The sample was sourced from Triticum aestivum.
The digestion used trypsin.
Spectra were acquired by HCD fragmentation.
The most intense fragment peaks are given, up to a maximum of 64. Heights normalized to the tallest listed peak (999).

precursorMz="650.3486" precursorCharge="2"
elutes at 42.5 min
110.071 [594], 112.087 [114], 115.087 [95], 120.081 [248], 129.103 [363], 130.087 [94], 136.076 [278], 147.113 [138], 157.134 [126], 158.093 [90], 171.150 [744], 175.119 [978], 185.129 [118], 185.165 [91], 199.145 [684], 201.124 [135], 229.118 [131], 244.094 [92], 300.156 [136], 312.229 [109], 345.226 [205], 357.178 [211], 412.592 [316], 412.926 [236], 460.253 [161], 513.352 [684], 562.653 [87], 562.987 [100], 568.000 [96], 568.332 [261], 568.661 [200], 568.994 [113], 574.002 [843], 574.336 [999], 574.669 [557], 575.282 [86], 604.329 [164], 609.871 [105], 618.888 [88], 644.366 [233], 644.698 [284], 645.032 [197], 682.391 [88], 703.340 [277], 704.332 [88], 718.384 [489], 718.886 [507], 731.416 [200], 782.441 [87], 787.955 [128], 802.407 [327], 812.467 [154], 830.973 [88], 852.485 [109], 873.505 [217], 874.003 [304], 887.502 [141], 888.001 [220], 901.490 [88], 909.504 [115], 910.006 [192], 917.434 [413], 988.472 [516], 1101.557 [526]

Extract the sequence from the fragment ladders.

The precursor's neutral mass is 1298.683 Da, given m/z 650.3486 and charge 2+.

y series from the C-terminal end, starting value H2O + H+ (19.018):
y1 175.119: +156.101 = R
y3 345.226: +170.107 = a gap that could be A + V, or G + L/I
y4 460.253: +115.027 = D
y5 575.282: +115.029 = D
y6 703.340: +128.058 = Q
y7 802.407: +99.067 = V
y8 917.434: +115.027 = D
y9 988.472: +71.038 = A
y10 1101.557: +113.085 = L/I
Remainder from the last y ion to MH+: 198.13 = maybe V + V

b ladder, starting at 1.007 for a proton, read from the N-terminus:
b2 199.145: +198.138 = maybe V + V
b3 312.229: +113.084 = L/I

Putting the steps together: {198.138}LADVQDD{170.107}R. This is not a full sequence. L stands for leucine or isoleucine, which have the same mass.

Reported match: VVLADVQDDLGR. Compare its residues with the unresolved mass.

198.138 Da is VV, whose residues add up to 198.137.
170.107 Da is LG, whose residues add up to 170.106.
Its calculated mass is 1298.683 Da, and the precursor gives 1298.683.

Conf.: firm
Assigned peaks: {"112.087": "Imm-R-NH3", "158.093": "y1-NH3", "171.150": "a2", "175.119": "y1", "199.145": "b2", "300.156": "LAD internal", "312.229": "b3", "345.226": "y3", "460.253": "y4", "575.282": "y5", "703.340": "y6", "802.407": "y7", "917.434": "y8", "988.472": "y9", "1101.557": "y10"}